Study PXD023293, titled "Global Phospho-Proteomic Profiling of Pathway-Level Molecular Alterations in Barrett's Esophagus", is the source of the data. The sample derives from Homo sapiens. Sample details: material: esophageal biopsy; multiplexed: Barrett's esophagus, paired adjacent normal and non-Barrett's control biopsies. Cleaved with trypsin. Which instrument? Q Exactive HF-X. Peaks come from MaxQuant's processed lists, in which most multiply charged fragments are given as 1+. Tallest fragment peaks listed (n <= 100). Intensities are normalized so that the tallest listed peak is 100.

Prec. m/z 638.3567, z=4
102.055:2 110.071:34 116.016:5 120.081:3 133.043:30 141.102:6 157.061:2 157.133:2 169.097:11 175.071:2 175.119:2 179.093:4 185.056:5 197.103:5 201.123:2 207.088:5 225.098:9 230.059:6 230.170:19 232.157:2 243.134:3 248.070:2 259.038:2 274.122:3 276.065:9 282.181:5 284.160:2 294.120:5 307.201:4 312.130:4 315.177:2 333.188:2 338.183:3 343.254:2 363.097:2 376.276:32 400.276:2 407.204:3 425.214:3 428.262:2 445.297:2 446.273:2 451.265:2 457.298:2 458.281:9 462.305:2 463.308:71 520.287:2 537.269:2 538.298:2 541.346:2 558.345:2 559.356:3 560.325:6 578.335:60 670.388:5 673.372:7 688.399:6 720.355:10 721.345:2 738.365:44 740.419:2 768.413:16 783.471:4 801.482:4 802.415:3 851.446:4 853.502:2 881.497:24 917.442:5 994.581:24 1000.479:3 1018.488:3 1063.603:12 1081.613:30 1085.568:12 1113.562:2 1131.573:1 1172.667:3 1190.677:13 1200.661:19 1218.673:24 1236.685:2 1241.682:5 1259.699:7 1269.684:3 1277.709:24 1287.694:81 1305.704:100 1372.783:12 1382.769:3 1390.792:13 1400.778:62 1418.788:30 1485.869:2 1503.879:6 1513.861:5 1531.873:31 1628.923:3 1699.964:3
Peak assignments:
376.276	y1+ +K(+229.16)
463.308	y2+ +S
232.157	y2++
578.335	y3+ +D
738.365	y4+ +C(+57.02)
851.446	y5+ +L
343.254	b1+ +(+229.16)-L
458.281	b2+ +D
768.413	b4+ +YF
881.497	b5+ +L
994.581	b6+ +L
1081.613	b7+ +S
1218.673	b8+ +H
1305.704	b9+ +S
1418.788	b10+ +L
1531.873	b11+ +L
1628.923	b12+ +P
1699.964	b13+ +A
445.297	y2-H2O+
560.325	y3-H2O+
720.355	y4-H2O+
721.345	y4-NH3+
1063.603	b7-H2O+
1200.661	b8-H2O+
1287.694	b9-H2O+
1400.778	b10-H2O+
1513.861	b11-H2O+
740.419	a4+
853.502	a5+
1190.677	a8+
1277.709	a9+
1390.792	a10+
1503.879	a11+
141.102	PA-CO internal
169.097	PA internal
197.103	SH-CO internal
201.123	LS internal
207.088	SH-H2O internal
225.098	SH internal
248.070	C(+57.02)D-CO internal
274.122	LC(+57.02) internal
276.065	C(+57.02)D internal
282.181	LPA internal
294.120	SHS-H2O internal
312.130	SHS internal
338.183	LSH internal
363.097	C(+57.02)DS internal
425.214	LSHS internal
451.265	LLSH internal
110.071	imm(H)
120.081	imm(F)
133.043	imm(C(cam))
230.170	tag ion
Proposed peptide: (+229.16)-LDYFLLSHSLLPALC(+57.02)DSK(+229.16) - firm, 99%
Molecular formula: C112[13C]8H190N24[15N]2O32S
Intensity explained: 85%
Bond coverage: 16 of 17
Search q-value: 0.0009
Protein: DNA repair nuclease/redox regulator APEX1 (APEX1, P27695)
Residues: 282-299
Protein's organism: Homo sapiens
Observed mass: 2549.398 Da